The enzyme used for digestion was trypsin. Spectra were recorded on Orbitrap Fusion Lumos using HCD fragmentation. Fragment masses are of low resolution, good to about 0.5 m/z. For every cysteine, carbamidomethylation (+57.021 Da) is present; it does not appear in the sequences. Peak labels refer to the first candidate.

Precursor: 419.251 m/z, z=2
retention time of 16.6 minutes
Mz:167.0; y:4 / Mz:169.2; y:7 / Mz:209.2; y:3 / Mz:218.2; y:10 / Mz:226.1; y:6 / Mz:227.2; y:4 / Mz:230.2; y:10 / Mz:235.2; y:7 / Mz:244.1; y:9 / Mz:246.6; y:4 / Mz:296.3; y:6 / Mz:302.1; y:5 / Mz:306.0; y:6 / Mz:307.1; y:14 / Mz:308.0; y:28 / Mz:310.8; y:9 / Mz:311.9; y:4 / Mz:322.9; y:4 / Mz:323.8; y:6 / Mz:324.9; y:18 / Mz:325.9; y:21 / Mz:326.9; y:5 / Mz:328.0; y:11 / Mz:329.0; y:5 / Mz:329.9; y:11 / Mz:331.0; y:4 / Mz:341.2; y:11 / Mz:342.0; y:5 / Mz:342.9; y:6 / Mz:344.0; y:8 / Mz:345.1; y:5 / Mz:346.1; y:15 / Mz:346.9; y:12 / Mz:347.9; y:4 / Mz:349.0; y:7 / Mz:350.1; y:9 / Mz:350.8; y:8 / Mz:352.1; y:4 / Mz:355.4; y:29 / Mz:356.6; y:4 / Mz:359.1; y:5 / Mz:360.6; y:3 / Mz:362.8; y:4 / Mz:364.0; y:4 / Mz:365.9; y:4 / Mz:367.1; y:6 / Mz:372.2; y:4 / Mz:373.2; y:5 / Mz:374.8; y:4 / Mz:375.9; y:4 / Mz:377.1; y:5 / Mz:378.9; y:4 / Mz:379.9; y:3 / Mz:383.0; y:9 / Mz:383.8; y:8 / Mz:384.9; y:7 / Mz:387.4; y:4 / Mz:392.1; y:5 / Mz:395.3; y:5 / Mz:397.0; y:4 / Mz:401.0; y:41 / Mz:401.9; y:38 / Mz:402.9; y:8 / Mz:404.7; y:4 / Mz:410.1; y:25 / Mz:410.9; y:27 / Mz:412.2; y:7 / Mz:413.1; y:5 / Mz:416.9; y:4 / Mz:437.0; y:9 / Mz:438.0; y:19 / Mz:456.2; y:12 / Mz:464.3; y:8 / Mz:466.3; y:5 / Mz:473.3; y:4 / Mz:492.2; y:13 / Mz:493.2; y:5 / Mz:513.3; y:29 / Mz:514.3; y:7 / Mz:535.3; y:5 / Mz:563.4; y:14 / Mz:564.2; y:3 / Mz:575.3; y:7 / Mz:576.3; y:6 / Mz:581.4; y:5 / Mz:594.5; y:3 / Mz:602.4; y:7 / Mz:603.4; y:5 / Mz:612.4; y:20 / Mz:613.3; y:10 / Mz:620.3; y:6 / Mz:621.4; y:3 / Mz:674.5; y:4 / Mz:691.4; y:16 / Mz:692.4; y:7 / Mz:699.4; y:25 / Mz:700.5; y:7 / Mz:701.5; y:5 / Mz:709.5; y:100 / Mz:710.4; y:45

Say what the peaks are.
218.2 is y2, 513.3 is y5, 612.4 is y6, 709.5 is y7, 226.1 is b2, 620.3 is b6, 691.4 is b7, 395.3 is y4-NH3, 209.2 is b2-NH3, 466.3 is b5-NH3, 602.4 is b6-H2O, 355.4 is y7^2+ or y3, 514.3 is y5 iso1, 613.3 is y6 iso1, 710.4 is y7 iso1

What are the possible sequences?
KPVTGHAK
Certainty: very strong, 99%
Competing matches: nothing close

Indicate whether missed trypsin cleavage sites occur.
No.

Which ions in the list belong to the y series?
y2, y5, y6 and y7.

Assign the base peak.
m/z 709.5 corresponds to y7, i.e. the last 7 residues (PVTGHAK), charge 1+.

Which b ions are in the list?
b2, b6 and b7.